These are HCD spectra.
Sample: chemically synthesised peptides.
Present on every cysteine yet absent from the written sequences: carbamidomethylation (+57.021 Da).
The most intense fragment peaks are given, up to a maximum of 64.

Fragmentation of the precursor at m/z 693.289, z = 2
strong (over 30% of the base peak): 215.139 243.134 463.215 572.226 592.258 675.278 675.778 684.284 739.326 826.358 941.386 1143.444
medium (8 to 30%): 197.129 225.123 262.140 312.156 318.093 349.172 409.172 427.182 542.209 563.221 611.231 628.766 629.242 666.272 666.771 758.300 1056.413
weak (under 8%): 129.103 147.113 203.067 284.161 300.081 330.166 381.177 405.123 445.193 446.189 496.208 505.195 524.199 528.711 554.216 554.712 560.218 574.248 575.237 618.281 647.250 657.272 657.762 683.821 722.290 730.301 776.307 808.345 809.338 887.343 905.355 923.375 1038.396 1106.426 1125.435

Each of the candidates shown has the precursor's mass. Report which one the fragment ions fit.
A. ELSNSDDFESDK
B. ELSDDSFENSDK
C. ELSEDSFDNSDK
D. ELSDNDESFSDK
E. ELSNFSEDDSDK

ELSDDSFENSDK, option B.

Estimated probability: 0.99
Fragment assignments: 1143.444 y(10), 215.139 a(2), 826.358 y(7), 243.134 b(2), 572.226 y(10)(2+), 592.258 y(5), 739.326 y(6), 684.284 precursor-H2O(2+), 941.386 y(8), 463.215 y(4), 1056.413 y(9), 629.242 b(6)-H2O, 542.209 b(5)-H2O, 225.123 b(2)-H2O, 312.156 b(3)-H2O, 349.172 y(3), 318.093 int. SDD, 427.182 b(4)-H2O, 563.221 y(10)-H2O(2+), 262.140 y(2), 628.766 y(11)(2+), 203.067 int. SD, 905.355 b(8)-H2O, 147.113 y(1), 330.166 b(3), 560.218 b(5), 445.193 b(4), 528.711 y(9)(2+), 776.307 b(7)-H2O, 1125.435 y(10)-H2O, 446.189 y(4)-NH3, 1106.426 b(10)-H2O, 574.248 y(5)-H2O, 405.123 int. SDDS, 1038.396 y(9)-H2O, 809.338 y(7)-NH3, 300.081 int. SDD-H2O, 129.103 y(1)-H2O, 808.345 y(7)-H2O, 647.250 b(6)